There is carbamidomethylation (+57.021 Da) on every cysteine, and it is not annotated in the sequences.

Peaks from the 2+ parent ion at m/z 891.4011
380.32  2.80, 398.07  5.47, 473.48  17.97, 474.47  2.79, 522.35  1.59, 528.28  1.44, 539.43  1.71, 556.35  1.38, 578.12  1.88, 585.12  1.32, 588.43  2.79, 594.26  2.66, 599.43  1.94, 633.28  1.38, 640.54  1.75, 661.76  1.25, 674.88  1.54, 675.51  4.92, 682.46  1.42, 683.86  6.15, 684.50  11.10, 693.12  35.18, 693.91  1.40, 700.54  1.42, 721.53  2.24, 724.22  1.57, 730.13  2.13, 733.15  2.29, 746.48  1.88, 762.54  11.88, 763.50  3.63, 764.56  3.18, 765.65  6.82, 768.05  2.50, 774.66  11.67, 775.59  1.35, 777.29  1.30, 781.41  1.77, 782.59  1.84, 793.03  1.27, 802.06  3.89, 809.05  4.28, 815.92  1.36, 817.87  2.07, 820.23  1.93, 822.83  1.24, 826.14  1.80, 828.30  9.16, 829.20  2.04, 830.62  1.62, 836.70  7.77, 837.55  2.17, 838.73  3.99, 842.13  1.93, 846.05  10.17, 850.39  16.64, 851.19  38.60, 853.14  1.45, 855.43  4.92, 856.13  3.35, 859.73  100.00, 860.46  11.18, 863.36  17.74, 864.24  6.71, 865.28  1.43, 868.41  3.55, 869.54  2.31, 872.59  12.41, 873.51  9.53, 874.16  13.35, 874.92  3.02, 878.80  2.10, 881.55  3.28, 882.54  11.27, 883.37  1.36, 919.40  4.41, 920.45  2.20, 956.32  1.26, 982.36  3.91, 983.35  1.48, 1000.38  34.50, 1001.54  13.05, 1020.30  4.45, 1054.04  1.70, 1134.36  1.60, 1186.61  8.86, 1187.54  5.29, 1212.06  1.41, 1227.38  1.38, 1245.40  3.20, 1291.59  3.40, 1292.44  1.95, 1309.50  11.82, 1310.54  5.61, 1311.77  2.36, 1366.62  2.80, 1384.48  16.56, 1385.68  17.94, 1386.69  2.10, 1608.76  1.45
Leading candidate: M(+15.99)SYPTWHTSSDNIAR
Posterior probability: 99%
Also possible: none
PTMs: oxidation on M1
Chemical formula: C76H112N22O26S
Calculated mass: 1780.7839 Da
Bond coverage: 10 of 14
Order not fixed by the main ion series: P4-T5, N12-R15
What each peak is: 398.07 (b3); 473.48 (y4); 474.47 (y4 isotope); 588.43 (y5); 675.51 (y6); 693.12 (y12^2); 762.54 (y7); 763.50 (y7 isotope); 774.66 (y13^2); 817.87 (y14^2); 863.36 (y8); 864.24 (y8 isotope); 882.54 (parent-H2O^2); 919.40 (b7); 920.45 (b7 isotope); 982.36 (y9-H2O); 1000.38 (y9); 1001.54 (y9 isotope); 1020.30 (b8); 1186.61 (y10); 1187.54 (y10 isotope); 1291.59 (b11-H2O); 1292.44 (b11-H2O isotope); 1309.50 (b11); 1310.54 (b11 isotope); 1366.62 (y12-H2O); 1384.48 (y12)

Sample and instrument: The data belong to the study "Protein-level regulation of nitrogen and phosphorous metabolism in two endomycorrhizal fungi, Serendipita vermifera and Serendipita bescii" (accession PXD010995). The sample was prepared from Serendipita vermifera MAFF 305830. The sample: method: 2D LC-MS/MS, LTQ Orbitrap. Protein cleavage by trypsin. Fragment tolerance: 0.5 m/z.